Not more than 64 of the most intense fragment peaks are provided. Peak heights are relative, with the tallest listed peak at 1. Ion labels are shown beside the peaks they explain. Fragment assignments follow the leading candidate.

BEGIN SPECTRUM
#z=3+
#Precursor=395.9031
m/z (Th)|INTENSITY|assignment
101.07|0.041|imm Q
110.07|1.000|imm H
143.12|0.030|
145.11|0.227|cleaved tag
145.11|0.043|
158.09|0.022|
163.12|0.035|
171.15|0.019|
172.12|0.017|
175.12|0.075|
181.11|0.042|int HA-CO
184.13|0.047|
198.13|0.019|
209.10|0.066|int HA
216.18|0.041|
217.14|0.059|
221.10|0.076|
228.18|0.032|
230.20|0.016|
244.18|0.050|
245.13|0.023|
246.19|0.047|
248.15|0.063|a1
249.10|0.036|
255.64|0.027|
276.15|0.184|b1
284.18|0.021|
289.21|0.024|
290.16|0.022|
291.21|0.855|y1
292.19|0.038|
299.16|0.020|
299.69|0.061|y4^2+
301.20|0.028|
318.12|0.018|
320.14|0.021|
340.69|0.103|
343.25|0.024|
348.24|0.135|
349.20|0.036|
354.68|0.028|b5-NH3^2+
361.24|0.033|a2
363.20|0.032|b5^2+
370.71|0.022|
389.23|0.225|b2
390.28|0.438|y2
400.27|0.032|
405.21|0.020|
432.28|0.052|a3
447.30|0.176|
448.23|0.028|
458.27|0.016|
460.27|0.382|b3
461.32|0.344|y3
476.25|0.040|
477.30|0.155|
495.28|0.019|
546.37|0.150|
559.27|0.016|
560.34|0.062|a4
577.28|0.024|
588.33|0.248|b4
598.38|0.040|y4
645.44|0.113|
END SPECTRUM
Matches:
* [iTRAQ4plex]-MLAQHAVK[iTRAQ4plex] (99%)
Theoretical neutral mass: 1184.6943 Da; Precursor mass error: -5.8 ppm; Backbone bonds with an ion: 7 of 7; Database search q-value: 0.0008; Protein match: Dolichyl-diphosphooligosaccharide--protein glycosyltransferase subunit 2 (Rpn2, Q9DBG6); Location: 620-627; Organism: Mus musculus; Measured neutral mass: 1184.687 Da; Residues the ladder does not order: none

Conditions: The sample material stems from Mus musculus. Proteins were digested with trypsin. Source instrument: Q Exactive.